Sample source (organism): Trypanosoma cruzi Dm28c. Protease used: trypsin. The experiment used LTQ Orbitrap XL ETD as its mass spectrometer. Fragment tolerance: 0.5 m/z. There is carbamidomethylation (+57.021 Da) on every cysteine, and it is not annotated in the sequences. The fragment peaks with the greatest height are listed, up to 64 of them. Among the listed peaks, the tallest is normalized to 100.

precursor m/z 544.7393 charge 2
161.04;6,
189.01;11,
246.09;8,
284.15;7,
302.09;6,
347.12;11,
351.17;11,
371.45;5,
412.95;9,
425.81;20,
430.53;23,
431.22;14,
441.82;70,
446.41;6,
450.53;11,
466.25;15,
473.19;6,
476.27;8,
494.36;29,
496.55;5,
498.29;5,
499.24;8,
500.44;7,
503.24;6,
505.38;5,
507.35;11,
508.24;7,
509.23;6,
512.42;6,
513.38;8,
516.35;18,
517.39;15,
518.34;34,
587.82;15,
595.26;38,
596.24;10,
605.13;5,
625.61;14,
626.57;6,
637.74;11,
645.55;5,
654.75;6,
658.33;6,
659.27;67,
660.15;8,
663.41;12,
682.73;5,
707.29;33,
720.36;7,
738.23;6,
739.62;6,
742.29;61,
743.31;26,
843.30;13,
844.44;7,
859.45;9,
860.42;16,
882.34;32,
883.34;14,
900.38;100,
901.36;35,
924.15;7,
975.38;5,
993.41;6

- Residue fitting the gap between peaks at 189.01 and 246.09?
  Gap 57.08: glycine (G), residue mass 57.02.

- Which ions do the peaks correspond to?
  y3 +GFK (351.17), y4 +D (466.25), y5 +E (595.26), y6 +F (742.29), y7 +T (843.30), y8 +G (900.38), y9^2 +M (516.35), b2 +GM (189.01), b3 +G (246.09), b4 +T (347.12), b7 +FED (738.23), y8-H2O^2 (441.82), y9-H2O^2 (507.35), b5-H2O (476.27), b6-H2O (605.13), b7-H2O (720.36), a2 (161.04), y5 13C (596.24), y6 13C (743.31), y7 13C (844.44), y8 13C (901.36)

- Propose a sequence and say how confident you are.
  GMGTFEDGFK
Probability correct: 99%
Alternatives: none